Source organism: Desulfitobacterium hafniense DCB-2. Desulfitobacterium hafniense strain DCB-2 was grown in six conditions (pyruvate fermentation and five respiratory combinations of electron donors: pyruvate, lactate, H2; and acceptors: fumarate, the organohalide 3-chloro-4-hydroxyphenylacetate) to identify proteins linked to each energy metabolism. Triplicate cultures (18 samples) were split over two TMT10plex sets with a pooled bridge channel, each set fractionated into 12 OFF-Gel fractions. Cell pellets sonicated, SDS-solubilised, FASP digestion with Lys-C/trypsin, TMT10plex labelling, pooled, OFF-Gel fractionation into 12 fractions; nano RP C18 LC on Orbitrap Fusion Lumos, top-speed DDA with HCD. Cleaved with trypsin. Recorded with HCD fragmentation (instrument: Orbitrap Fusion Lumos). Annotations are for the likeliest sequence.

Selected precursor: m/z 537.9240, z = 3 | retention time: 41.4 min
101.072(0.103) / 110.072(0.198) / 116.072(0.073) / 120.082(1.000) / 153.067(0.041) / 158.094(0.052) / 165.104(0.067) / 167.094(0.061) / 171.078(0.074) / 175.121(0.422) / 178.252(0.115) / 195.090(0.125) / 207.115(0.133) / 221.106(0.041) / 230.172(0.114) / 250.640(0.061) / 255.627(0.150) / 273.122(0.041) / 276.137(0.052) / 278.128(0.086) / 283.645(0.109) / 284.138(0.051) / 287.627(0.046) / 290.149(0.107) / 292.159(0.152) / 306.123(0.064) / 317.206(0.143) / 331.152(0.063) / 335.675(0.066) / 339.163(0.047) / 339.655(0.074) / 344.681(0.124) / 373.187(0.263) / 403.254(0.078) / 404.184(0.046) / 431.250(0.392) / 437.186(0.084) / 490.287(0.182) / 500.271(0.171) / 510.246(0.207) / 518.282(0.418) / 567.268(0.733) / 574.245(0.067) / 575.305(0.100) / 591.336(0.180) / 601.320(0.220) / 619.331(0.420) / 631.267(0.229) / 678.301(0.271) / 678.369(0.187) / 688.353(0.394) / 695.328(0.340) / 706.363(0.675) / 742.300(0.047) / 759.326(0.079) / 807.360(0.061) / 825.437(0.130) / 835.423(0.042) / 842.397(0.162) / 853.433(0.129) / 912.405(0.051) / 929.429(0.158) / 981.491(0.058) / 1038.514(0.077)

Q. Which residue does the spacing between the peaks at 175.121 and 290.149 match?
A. The two peaks differ by 115.028; this matches aspartate (D), residue mass 115.027.

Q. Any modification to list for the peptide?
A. Yes. To be listed: a TMT 6/10/11-plex tag on the N-terminus and oxidation on M10.

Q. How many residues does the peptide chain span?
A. 12 residues in total.

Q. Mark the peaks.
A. 101.072 [imm. Q]; 110.072 [imm. H]; 120.082 [imm. F]; 158.094 [y1-NH3]; 167.094 [internal GH-CO]; 175.121 [y1]; 195.090 [internal GH]; 230.172 [cleaved tag]; 255.627 [y4-CH4SO^2+]; 273.122 [y2-NH3]; 276.137 [internal FQ]; 287.627 [y4^2+]; 290.149 [y2]; 317.206 [b1]; 373.187 [y3-CH4SO]; 403.254 [a2]; 431.250 [b2]; 437.186 [y3]; 490.287 [a3]; 500.271 [b3-H2O]; 510.246 [y4-CH4SO]; 518.282 [b3]; 567.268 [y5-CH4SO]; 574.245 [y4]; 591.336 [a4]; 601.320 [b4-H2O]; 619.331 [b4]; 631.267 [y5]; 678.369 [a5]; 688.353 [b5-H2O]; 695.328 [y6-CH4SO]; 706.363 [b5]; 742.300 [y6-NH3]; 759.326 [y6]; 825.437 [a6]; 835.423 [b6-H2O]; 842.397 [y7-CH4SO]; 853.433 [b6]; 929.429 [y8-CH4SO]; 981.491 [b7]; 1038.514 [b8]

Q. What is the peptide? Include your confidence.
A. [TMT6plex]-SNSTSFQGHM[Oxidation]DR
Certainty: 0.98

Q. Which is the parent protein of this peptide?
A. O-antigen ligase-related domain-containing protein (Dhaf_4494, B8FWJ7), residues 308 to 319.

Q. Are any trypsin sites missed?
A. It has none.

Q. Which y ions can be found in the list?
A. y1, y2, y3, y4, y5 and y6.

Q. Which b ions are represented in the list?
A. b1, b2, b3, b4, b5, b6, b7 and b8.